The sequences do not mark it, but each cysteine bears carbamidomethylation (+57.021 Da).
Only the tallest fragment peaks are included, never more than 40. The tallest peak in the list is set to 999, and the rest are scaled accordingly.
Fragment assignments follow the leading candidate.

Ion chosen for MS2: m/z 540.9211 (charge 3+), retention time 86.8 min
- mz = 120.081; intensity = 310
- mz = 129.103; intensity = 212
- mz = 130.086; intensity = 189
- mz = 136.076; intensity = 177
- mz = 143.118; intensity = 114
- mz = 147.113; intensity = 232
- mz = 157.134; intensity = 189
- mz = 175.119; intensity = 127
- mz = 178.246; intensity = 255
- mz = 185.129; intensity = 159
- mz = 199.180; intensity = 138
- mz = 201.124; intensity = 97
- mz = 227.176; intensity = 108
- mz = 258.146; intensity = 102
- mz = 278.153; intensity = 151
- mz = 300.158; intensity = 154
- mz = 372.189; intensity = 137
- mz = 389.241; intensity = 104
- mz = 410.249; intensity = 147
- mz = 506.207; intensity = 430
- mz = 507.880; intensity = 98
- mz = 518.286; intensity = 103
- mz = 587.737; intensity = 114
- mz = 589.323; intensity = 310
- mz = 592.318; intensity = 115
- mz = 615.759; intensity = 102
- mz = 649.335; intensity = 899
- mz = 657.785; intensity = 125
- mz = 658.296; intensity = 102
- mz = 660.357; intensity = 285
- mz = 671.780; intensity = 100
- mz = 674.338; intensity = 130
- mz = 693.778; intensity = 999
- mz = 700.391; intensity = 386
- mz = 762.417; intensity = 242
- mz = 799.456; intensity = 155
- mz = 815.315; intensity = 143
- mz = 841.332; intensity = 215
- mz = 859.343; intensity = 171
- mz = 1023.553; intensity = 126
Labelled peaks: 649.335 y6 | 120.081 immonium F | 762.417 y7 | 147.113 y1 | 841.332 b8-18 | 129.103 y1-18 | 130.086 y1-17 | 859.343 b8 | 278.153 y2 | 372.189 int. IGSN | 674.338 y12^2+ | 592.318 y5 | 258.146 int. IGS
Peptide matches:
  DGTSVEFTIGSNIMK with a sodium ion in place of a proton (+21.982 Da) (unlocalised), probability 0.40

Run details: The sample analysed here came from Moorella thermoacetica ATCC 39073. Peptides were produced with trypsin as the protease. Fragment spectra were generated by HCD and measured on Orbitrap Fusion Lumos.